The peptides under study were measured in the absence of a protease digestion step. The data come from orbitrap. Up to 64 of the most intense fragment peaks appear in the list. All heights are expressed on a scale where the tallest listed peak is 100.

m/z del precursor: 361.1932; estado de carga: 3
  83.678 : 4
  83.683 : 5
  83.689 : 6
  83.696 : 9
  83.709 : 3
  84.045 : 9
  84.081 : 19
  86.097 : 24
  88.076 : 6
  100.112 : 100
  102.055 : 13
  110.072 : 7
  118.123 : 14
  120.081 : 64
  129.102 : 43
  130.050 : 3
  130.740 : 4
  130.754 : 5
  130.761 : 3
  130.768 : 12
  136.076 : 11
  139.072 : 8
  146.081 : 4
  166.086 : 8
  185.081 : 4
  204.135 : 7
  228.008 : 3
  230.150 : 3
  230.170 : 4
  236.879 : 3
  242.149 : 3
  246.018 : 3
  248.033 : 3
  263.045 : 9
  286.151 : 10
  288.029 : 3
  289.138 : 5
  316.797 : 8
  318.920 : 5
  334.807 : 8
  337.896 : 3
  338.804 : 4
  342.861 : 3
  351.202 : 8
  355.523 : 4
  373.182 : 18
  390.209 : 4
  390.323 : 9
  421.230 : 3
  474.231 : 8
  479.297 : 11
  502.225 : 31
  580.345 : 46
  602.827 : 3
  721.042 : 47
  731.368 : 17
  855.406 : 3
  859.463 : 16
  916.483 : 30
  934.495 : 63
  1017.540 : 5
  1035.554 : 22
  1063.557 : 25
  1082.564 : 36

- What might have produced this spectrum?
  RESETKKGF (prob. 0.99)

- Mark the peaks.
  m/z 84.045: imm. E-H2O
m/z 84.081: imm. K-NH3
m/z 102.055: imm. E
m/z 120.081: imm. F
m/z 166.086: y1
m/z 286.151: b2
m/z 351.202: y3
m/z 373.182: b3
m/z 421.230: b7-H2O^2+
m/z 474.231: a4
m/z 479.297: y4
m/z 502.225: b4
m/z 580.345: y5
m/z 731.368: b6
m/z 859.463: b7
m/z 916.483: b8